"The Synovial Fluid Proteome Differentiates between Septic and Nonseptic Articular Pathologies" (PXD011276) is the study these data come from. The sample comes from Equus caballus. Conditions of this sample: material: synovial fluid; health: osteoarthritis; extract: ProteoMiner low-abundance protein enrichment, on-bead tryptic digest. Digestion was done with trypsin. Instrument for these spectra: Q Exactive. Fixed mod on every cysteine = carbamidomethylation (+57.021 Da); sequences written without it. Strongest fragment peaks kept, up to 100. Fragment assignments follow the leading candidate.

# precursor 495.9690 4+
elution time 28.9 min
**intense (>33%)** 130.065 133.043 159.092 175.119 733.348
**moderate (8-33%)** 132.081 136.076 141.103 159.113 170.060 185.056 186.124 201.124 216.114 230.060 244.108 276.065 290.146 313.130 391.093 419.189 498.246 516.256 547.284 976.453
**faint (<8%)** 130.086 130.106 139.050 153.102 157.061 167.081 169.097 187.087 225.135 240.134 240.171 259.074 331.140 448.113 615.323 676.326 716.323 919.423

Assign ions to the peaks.
  133.043 imm(C(cam))
  159.092 imm(W)
  169.097 b2-NH3
  175.119 y1
  186.124 b2
  216.114 internal WG-CO
  244.108 internal WG
  276.065 internal CD
  290.146 y2
  313.130 internal WGS-H2O
  331.140 internal WGS
  391.093 internal CDD
  419.189 y3
  448.113 internal CDDG
  498.246 b5-H2O
  516.256 b5
  547.284 y4
  615.323 b6
  676.326 y5
  716.323 y6-NH3
  733.348 y6
  919.423 y7
  976.453 y8

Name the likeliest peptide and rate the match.
  GKWGSVCDDGWGEKEDR - 0.99